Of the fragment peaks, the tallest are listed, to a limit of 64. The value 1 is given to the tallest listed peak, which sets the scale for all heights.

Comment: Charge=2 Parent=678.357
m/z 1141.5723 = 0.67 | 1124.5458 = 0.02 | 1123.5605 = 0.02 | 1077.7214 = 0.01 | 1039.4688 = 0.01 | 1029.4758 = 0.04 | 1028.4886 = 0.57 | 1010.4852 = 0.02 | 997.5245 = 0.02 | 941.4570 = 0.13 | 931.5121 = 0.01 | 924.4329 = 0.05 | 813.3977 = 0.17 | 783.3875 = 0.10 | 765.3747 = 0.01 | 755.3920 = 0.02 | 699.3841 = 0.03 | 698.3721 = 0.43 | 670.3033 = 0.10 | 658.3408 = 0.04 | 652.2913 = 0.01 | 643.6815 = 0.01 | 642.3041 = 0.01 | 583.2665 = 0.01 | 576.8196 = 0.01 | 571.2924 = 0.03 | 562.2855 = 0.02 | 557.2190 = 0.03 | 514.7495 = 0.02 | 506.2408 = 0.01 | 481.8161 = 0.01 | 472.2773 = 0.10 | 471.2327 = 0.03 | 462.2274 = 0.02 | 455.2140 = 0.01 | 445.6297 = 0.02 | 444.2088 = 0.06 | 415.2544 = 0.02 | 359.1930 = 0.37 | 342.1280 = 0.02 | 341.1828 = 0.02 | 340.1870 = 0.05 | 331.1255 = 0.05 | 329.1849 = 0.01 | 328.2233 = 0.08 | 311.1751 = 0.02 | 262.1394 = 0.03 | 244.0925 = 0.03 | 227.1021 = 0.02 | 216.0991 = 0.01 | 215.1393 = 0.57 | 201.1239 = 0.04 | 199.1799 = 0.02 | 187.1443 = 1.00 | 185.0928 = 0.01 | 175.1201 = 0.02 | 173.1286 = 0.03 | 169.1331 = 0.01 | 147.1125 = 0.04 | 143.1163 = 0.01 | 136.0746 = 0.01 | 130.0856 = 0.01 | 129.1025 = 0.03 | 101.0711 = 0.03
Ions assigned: Q immonium 101.07; y1-H2O 129.10; y1-NH3 130.09; y1 147.11; int(LS-CO) 173.13; a2 187.14; int(LS) 201.12; b2 215.14; int(SQ) 216.10; int(PE) 227.10; int(QD) 244.09; y2 262.14; b3 328.22; int(LSQ) 329.18; int(SQD) 331.13; int(PEL) 340.19; y3-H2O 341.18; int(DPE) 342.13; y3 359.19; b4 415.25; int(LSQD) 444.21; int(DPEL) 455.21; y8-H2O++ 462.23; y8++ 471.23; y4 472.28; y9-NH3++ 506.24; y9++ 514.75; y10-H2O++ 562.29; y10++ 571.29; b6 658.34; y6 698.37; b7 755.39; y7 813.40; y8-NH3 924.43; y8 941.46; b9 997.52; y9-H2O 1010.49; y9 1028.49; y10-H2O 1123.56; y10-NH3 1124.55; y10 1141.57
Top candidate: TILSQDPELPDK, probability 0.99
Mods: none | Chemical formula: C59H98N14O22 | Calculated mass: 1354.6980 Da | Taxon: Homo sapiens

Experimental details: The specimen is from Homo sapiens. These are HCD spectra.